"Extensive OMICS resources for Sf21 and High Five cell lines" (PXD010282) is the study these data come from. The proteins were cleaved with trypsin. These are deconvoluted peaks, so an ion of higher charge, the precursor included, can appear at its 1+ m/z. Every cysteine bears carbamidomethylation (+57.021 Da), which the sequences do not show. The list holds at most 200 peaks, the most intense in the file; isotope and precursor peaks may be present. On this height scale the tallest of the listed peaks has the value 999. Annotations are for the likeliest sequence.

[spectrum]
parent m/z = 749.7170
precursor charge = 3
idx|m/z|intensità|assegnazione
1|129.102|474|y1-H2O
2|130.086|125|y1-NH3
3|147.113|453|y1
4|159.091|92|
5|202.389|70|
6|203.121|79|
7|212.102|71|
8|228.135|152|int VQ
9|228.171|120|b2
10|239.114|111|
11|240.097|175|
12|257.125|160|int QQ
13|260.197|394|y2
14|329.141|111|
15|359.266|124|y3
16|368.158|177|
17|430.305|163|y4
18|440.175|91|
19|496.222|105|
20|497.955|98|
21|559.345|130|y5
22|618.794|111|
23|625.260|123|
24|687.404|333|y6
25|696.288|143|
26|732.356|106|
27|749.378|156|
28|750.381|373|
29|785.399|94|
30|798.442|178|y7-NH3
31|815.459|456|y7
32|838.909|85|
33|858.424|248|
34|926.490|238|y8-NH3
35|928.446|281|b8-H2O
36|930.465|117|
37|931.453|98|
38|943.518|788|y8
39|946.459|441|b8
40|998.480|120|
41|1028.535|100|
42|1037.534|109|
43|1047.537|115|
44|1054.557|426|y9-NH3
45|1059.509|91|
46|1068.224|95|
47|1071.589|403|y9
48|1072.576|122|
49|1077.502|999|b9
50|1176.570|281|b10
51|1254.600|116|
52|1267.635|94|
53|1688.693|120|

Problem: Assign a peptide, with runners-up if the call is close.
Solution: VKIEEMN(deam)TMVQQQQEAVIK
Estimated probability: 85%

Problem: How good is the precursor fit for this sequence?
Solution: The error is +0.2 ppm, given a calculated m/z of 749.7168.

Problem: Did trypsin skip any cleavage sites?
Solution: Yes, 1: after K2.

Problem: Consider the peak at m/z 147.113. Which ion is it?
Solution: Identity of m/z 147.113: y1 - the last residue (K), charge 1+.

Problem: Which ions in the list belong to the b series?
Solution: b2, b8, b9 and b10.